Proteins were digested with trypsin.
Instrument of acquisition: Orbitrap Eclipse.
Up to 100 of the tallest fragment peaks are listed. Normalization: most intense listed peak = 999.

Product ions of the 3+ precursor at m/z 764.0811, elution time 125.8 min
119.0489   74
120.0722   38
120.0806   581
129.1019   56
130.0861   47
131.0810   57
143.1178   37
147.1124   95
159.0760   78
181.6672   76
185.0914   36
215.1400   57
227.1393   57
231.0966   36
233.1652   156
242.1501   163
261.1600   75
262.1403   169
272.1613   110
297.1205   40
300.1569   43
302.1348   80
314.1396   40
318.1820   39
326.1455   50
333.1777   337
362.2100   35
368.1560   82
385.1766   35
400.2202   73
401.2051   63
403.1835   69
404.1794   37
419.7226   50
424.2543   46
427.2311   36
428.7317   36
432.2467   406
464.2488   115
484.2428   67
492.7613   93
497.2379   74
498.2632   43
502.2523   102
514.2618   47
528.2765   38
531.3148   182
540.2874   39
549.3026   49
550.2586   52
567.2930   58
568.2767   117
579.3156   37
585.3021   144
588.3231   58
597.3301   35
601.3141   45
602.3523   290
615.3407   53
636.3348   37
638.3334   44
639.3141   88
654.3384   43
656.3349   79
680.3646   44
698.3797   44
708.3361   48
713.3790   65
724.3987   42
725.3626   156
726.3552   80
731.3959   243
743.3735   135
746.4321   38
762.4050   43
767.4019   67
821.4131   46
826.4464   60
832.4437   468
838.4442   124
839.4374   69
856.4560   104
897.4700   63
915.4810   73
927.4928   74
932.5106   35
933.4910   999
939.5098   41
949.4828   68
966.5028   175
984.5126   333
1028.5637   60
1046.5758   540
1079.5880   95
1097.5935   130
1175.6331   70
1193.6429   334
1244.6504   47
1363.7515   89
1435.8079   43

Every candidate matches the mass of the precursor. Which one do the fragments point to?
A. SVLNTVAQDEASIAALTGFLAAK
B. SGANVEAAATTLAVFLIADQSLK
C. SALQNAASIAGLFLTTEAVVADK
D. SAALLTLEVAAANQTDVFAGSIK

Select C (SALQNAASIAGLFLTTEAVVADK). Compare the matched b and y ions: 1 for A, 1 for B, 24 for C and 2 for D.

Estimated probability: 99%
Annotation: {"imm(F)": 120.08, "y1-18": 129.10, "y1-17": 130.09, "a2": 131.08, "y1": 147.11, "b2": 159.08, "int. LT": 215.14, "int. TE": 231.10, "int. LF-28": 233.17, "int. LQ": 242.15, "int. LF": 261.16, "y2": 262.14, "b3": 272.16, "int. EAV": 300.16, "int. TEA": 302.13, "int. GLF": 318.18, "y3": 333.18, "int. FLT": 362.21, "b4": 400.22, "int. TEAV": 401.21, "int. TTEA": 403.18, "int. ALQN": 427.23, "y4": 432.25, "b5-17": 497.24, "b5": 514.26, "y5": 531.31, "b6-18": 567.29, "b6-17": 568.28, "b6": 585.30, "y11-18^2+": 588.32, "y11^2+": 597.33, "y6": 602.35, "b7-18": 638.33, "b7-17": 639.31, "b7": 656.33, "y7-18": 713.38, "b8-18": 725.36, "y7": 731.40, "b8": 743.37, "y8": 832.44, "b9-18": 838.44, "b9": 856.46, "y9-18": 915.48, "b10": 927.49, "y9": 933.49, "b11-18": 966.50, "b11": 984.51, "y10-18": 1028.56, "y10": 1046.58, "b12-18": 1079.59, "b12": 1097.59, "y11-18": 1175.63, "y11": 1193.64, "y13": 1363.75}